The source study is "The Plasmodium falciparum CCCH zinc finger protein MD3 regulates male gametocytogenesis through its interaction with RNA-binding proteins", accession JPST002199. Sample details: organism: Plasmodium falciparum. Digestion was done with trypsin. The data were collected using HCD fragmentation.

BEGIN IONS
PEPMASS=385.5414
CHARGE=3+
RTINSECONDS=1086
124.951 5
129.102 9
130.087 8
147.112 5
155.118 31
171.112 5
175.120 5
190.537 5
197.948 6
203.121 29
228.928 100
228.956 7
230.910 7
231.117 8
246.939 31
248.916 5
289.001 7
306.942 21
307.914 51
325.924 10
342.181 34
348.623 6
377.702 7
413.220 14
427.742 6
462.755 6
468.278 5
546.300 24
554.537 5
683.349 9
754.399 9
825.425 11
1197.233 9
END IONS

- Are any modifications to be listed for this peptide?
  Nope.

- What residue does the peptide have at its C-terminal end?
  That is arginine (R).

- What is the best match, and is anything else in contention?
  VMVAAHGNSLR (confidence 99%)

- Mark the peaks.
  m/z 175.120: y1
m/z 546.300: y5
m/z 683.349: y6
m/z 342.181: y6^2
m/z 754.399: y7
m/z 377.702: y7^2
m/z 825.425: y8
m/z 413.220: y8^2
m/z 462.755: y9^2
m/z 231.117: b2
m/z 203.121: a2

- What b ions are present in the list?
  b2.

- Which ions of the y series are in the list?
  y1, y5, y6, y7, y8 and y9.

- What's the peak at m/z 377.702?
  The peak at m/z 377.702 comes from y7^2, that is, the last 7 residues (AHGNSLR), charge 2+.

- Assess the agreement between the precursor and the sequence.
  Computed m/z 385.5415, giving -0.2 ppm error.